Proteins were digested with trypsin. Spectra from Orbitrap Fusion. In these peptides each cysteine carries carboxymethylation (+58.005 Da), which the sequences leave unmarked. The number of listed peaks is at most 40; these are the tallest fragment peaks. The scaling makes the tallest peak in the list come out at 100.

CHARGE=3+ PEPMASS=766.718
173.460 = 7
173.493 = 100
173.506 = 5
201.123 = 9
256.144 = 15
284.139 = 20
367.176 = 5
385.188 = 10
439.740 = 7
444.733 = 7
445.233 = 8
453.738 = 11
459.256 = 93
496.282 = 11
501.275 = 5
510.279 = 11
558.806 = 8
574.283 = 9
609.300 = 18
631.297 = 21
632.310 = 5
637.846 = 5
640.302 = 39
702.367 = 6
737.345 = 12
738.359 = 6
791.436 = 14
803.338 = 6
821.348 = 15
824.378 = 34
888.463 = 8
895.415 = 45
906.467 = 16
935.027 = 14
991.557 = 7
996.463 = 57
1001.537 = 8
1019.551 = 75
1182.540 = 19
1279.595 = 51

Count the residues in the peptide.
It has 21 residues.

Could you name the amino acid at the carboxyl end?
Lysine, symbol K.

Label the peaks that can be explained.
459.256 -> y5, 574.283 -> y6, 737.345 -> y7, 824.378 -> y8, 895.415 -> y9, 996.463 -> y10, 1182.540 -> y11, 1279.595 -> y12, 640.302 -> y12^2+, 609.300 -> b5, 906.467 -> b8, 453.738 -> b8^2+, 1019.551 -> b9, 510.279 -> b9^2+, 558.806 -> b10^2+, 702.367 -> b12^2+, 631.297 -> y12-18^2+, 888.463 -> b8-18, 444.733 -> b8-18^2+, 1001.537 -> b9-18, 501.275 -> b9-18^2+, 201.123 -> a2, 991.557 -> a9, 256.144 -> int. PW-28, 284.139 -> int. PW, 367.176 -> int. PWT-18, 385.188 -> int. PWT, 445.233 -> b8-18^2+ isotope

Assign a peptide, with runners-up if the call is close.
DIKHDPSLLPWTASYDPGSAK - almost certain

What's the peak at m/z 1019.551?
The signal at m/z 1019.551 corresponds to b9, namely the first 9 residues (DIKHDPSLL), charge 1+.